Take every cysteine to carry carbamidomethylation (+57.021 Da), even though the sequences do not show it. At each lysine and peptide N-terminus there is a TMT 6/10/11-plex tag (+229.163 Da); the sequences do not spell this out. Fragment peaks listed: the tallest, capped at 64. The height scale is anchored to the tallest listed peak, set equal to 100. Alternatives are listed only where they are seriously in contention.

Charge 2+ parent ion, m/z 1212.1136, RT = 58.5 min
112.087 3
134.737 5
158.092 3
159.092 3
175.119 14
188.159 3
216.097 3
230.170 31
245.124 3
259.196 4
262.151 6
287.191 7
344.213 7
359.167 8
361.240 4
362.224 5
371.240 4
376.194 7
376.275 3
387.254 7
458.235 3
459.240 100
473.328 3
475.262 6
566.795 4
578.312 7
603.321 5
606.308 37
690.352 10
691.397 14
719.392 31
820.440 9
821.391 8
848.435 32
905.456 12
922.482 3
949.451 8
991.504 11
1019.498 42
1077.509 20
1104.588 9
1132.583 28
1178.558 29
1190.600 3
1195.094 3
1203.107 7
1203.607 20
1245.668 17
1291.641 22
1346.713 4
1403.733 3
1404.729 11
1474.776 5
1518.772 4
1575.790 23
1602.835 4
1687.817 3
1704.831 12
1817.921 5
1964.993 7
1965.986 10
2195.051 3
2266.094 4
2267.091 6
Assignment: GGDFLEGNIITGAQMSQVNSR
Match confidence: 99%
Mods: only the fixed ones; Error: +0.5 ppm; Bonds covered: 20 of 20; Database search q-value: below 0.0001; Measured neutral mass: 2422.213 Da
Assignments:
ion	m/z
immonium R-NH3	112.087
y1-NH3+	158.092
y1+	175.119
SQ internal	216.097
intact tag	230.170
y2-NH3+	245.124
a1+	259.196
y2+	262.151
b1+	287.191
b2+	344.213
y3-NH3+	359.167
y3+	376.194
y4-NH3+	458.235
b3+	459.240
y4+	475.262
a4+	578.312
y5+	603.321
b4+	606.308
y6+	690.352
a5+	691.397
b5+	719.392
a6+	820.440
y7+	821.391
b6+	848.435
b7+	905.456
y8+	949.451
a8+	991.504
b8+	1019.498
y10+	1077.509
a9+	1104.588
b9+	1132.583
y11+	1178.558
parent-H2O++	1203.107
parent-NH3++	1203.607
b10+	1245.668
y12+	1291.641
b11+	1346.713
b12+	1403.733
y13+	1404.729
b13+	1474.776
y14+	1518.772
y15+	1575.790
b14+	1602.835
y16-NH3+	1687.817
y16+	1704.831
y17+	1817.921
y18+	1964.993
y18+ M+1	1965.986

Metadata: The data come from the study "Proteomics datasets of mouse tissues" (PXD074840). The biological material was derived from Mus musculus. Protease used: trypsin. How were the spectra acquired? On Orbitrap Exploris 240, using HCD.